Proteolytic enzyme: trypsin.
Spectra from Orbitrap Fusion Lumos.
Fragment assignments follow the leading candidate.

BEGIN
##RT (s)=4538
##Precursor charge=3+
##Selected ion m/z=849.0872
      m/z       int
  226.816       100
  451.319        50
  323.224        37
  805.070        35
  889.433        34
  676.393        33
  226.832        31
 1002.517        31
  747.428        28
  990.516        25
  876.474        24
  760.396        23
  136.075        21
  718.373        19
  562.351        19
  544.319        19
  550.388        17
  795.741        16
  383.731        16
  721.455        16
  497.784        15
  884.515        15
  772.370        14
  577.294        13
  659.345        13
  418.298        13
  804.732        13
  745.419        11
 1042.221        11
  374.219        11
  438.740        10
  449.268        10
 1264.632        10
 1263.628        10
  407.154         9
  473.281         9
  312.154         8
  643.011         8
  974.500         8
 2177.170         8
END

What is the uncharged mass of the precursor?
Evaluating 3 × (m/z − 1.00728) gives 2544.240 Da.

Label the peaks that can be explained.
Y immonium at 136.08, internal ENY at 407.15, b2 at 449.27, y4 at 473.28, y5 at 544.32, b3 at 562.35, y6 at 659.35, b4 at 676.39, b5 at 747.43, y7 at 760.40, b6 at 876.47, y8 at 889.43, b7 at 990.52, y9 at 1002.52, y11 at 1263.63, y11 13C at 1264.63

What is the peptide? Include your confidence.
(+304.21)-SGLNAENYENFIQ(+0.98)TDAAINR (secure)

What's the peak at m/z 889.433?
m/z 889.433 is labelled y8, which refers to the last 8 residues (QTDAAINR), charge 1+.